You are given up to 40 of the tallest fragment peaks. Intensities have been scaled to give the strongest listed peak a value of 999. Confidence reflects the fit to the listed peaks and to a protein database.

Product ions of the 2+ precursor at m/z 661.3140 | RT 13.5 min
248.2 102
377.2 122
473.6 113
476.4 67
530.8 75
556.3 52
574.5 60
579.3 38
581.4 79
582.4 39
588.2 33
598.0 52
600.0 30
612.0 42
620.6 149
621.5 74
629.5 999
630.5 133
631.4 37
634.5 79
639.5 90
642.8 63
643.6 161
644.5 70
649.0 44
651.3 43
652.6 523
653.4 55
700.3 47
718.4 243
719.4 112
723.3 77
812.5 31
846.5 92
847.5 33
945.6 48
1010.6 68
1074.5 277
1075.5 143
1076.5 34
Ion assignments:
ion	m/z
y2	248.2
y5	581.4
y6	718.4
y7	846.5
y8	945.6
y8²⁺	473.6
y9²⁺	530.8
b3	377.2
b4	476.4
b7	812.5
b9	1074.5
y6-H2O	700.3
b6-H2O	723.3
p-H2O²⁺	652.6
y5 iso1	582.4
y6 iso1	719.4
y7 iso1	847.5
b9 iso1	1075.5
Best candidate: FNDVKHAM[+15.9949]DTK
Assignment confidence: confident
Mods: oxidation on M8 | Molecular formula: C56H88N16O19S | Share of listed intensity explained: 48% | Cleavages seen: 7 of 10 | Residues the ladder does not order: F1-N2, M8-D9, T10-K11

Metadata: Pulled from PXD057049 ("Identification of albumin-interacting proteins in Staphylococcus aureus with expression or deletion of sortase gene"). The specimen is from Staphylococcus aureus. The sample: genotype: wild type; treatment: albumin bait; extract: albumin pull-down. Digestion protease: trypsin. These are CID spectra acquired on LTQ Orbitrap Elite. Fragments were measured at unit resolution, so match them within 0.5 m/z.